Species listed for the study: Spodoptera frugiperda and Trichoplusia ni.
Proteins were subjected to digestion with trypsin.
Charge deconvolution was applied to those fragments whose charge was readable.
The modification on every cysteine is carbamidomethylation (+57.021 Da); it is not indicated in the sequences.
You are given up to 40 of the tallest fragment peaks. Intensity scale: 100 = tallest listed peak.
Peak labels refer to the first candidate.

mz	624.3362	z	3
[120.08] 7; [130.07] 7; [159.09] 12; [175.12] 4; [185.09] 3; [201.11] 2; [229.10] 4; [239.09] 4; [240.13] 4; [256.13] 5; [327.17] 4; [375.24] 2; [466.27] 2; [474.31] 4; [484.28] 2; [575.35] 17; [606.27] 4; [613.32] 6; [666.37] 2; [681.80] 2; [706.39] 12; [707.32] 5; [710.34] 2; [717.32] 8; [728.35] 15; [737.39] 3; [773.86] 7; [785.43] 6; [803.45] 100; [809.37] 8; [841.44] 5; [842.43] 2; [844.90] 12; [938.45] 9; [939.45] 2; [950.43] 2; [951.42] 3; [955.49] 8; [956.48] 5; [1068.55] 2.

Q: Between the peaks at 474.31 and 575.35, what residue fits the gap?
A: Gap 101.04: threonine (T), residue mass 101.05.

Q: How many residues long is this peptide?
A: 16 amino acid residues.

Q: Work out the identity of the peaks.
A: 175.12 is y_1 +R, 375.24 is y_3 +VT, 474.31 is y_4 +V, 575.35 is y_5 +T, 706.39 is y_6 +M, 803.45 is y_7 +P, 484.28 is b_4, 613.32 is b_5 +E, 728.35 is b_6 +D, 841.44 is b_7 +L, 955.49 is b_8 +N, 1068.55 is b_9 +L, 785.43 is y_7-H2O, 466.27 is b_4-H2O, 710.34 is b_6-H2O, 938.45 is b_8-NH3, 201.11 is int. PM-CO, 229.10 is int. PM

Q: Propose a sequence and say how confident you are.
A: [Acetyl]-AEKLEDLNLPMTVVTR, probability 99%

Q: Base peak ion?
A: m/z 803.45 = y_7; the last 7 residues (PMTVVTR), charge 1+.

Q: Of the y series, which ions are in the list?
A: y1, y3, y4, y5, y6 and y7.